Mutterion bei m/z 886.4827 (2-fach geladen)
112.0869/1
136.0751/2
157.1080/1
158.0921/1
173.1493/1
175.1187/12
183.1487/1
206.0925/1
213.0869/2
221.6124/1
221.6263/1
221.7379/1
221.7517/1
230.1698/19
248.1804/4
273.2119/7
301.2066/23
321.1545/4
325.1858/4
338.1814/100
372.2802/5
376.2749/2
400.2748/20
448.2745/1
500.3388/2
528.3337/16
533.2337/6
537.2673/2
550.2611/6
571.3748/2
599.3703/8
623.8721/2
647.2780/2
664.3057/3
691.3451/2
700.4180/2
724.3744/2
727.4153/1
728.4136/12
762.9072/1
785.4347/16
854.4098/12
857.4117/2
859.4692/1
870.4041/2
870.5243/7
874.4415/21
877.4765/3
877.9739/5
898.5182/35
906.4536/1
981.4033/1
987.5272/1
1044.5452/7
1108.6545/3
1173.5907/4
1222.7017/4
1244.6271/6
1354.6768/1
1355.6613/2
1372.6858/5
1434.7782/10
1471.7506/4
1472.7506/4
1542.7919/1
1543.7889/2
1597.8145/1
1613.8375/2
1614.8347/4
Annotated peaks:
y1+ +R	175.1187
y2+ +Y	338.1814
y4+ +PD	550.2611
y5+ +N	664.3057
y7+ +PI	874.4415
y8+ +I	987.5272
y9+ +G	1044.5452
y10+ +E	1173.5907
y11+ +A	1244.6271
y12+ +Q	1372.6858
y13+ +V	1471.7506
b1+ +(+229.16)-A	301.2066
b2+ +V	400.2748
b3+ +Q	528.3337
b4+ +A	599.3703
b5+ +E	728.4136
b6+ +G	785.4347
b7+ +I	898.5182
b9+ +PI	1108.6545
b10+ +N	1222.7017
b12+ +PD	1434.7782
y1-H2O+	157.1080
y1-NH3+	158.0921
y2-NH3+	321.1545
y4-NH3+	533.2337
y5-NH3+	647.2780
y7-NH3+	857.4117
y12-H2O+	1354.6768
y12-NH3+	1355.6613
a1+	273.2119
a2+	372.2802
a3+	500.3388
a4+	571.3748
a5+	700.4180
a7+	870.5243
p-H2O++	877.4765
p-NH3++	877.9739
internal-PD	213.0869
internal-PIN	325.1858
internal-PINPD	537.2673
imm R-NH3	112.0869
imm Y	136.0751
whole tag	230.1698
y13+ 13C	1472.7506
Proposed sequence: (+229.16)-AVQAEGIPINPDYR
Assignment confidence: 99%
Also possible: none
Mods: a TMT 6/10/11-plex tag on the N-terminus
Mass error: +2.3 ppm
Matched intensity: 89%
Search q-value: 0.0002
Measured neutral mass: 1770.951 Da
Order not fixed by the main ion series: P8-I9, P11-D12

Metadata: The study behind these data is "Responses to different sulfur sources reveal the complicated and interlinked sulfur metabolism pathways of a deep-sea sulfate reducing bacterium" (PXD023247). Sample: Oceanidesulfovibrio marinus. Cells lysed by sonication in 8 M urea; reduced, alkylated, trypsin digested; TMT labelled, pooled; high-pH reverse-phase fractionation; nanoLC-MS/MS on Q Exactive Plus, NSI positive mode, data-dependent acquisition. Recorded for this sample: run type: fraction series; strain: CS1; material: cells. Proteins were subjected to digestion with trypsin. Which instrument and fragmentation? Q Exactive Plus and HCD.